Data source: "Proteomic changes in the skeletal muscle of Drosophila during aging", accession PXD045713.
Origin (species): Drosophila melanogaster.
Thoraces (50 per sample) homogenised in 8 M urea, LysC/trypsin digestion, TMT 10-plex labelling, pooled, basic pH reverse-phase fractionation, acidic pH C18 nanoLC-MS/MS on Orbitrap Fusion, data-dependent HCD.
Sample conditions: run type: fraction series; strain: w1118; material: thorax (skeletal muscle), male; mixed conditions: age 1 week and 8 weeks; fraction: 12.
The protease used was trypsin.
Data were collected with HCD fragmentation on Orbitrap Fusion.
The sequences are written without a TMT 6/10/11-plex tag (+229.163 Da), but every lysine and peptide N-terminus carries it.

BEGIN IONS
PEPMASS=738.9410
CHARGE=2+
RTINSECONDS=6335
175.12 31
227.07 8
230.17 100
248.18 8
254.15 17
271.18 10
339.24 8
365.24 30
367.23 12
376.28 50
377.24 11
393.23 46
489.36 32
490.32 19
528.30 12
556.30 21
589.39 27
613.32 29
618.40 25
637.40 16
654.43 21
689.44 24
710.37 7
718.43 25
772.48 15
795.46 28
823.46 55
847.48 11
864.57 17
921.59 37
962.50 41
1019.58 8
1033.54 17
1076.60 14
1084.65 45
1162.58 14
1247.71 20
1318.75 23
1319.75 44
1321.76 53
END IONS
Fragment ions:
| m/z | ion |
|---|---|
| 175.12 | y1+ |
| 654.43 | y6+ |
| 864.57 | y8+ |
| 921.59 | y9+ |
| 1084.65 | y10+ |
| 393.23 | b1+ |
| 556.30 | b2+ |
| 613.32 | b3+ |
| 710.37 | b4+ |
| 823.46 | b5+ |
| 1019.58 | b7+ |
| 1076.60 | b8+ |
| 271.18 | y2-NH3+ |
| 637.40 | y6-NH3+ |
| 365.24 | a1+ |
| 528.30 | a2+ |
| 795.46 | a5+ |
| 254.15 | internal PVG |
| 367.23 | internal IPVG |
| 230.17 | intact tag |
Hits:
1. YYGPIPVGLIR (confidence 99%)
Molecular formula: C69[13C]4H114N15[15N]O16 | Bond coverage: 8 of 10 | Precursor neutral mass: 1475.867 Da | Stretches of unproven order: P6-V7
Probable second peptide in the scan: FLVEEDAEAM[Oxidation]M[Oxidation]AELK (3+), giving y1+ 376.28, y2+ 489.36, b2+ 490.32, b3+ 589.39, y3+ 618.40, y4+ 689.44, b4+ 718.43, b5+ 847.48, b6+ 962.50, b7+ 1033.54, b8+ 1162.58